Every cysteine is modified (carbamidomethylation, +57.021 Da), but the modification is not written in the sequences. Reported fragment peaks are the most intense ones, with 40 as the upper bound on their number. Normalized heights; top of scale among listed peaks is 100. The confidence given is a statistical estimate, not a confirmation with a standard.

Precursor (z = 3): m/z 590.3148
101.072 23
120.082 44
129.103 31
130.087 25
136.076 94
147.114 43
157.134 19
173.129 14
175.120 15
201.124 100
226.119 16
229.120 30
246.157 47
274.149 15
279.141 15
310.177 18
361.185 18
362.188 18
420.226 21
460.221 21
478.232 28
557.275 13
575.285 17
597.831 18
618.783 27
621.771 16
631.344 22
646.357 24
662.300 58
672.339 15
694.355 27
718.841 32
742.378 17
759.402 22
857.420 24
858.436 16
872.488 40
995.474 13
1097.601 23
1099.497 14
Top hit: QTFTPPPQLQQ(deam)QQVK - 40% or QTFTPPPQLQQQ(deam)QVK - 30% or QTFTPPPQLQQQQ(deam)VK - 25%
The fragments leave the site open.
Protein match: Small proline-rich protein 3 (SPRR3, Q9UBC9)
Observed mass: 1767.923 Da
Peak identities (top candidate):
101.072 23 a1
120.082 44 immonium F
129.103 31 y1-H2O
130.087 25 y1-NH3
136.076 94 ?
147.114 43 y1
157.134 19 ?
173.129 14 ?
175.120 15 ?
201.124 100 ?
226.119 16 ?
229.120 30 ?
246.157 47 ?
274.149 15 ?
279.141 15 ?
310.177 18 ?
361.185 18 ?
362.188 18 ?
420.226 21 internal PPPQ
460.221 21 b4-H2O
478.232 28 b4
557.275 13 b5-H2O
575.285 17 b5
597.831 18 y10^2+
618.783 27 ?
621.771 16 ?
631.344 22 y5
646.357 24 y11^2+
662.300 58 ?
672.339 15 b6
694.355 27 ?
718.841 32 ?
742.378 17 y6-NH3
759.402 22 y6
857.420 24 ?
858.436 16 ?
872.488 40 y7
995.474 13 ?
1097.601 23 y9
1099.497 14 ?

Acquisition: Organism(s): Homo sapiens. Sample details: material: saliva; clinical group: healthy. The proteins were cleaved with trypsin. Dissociation method: HCD.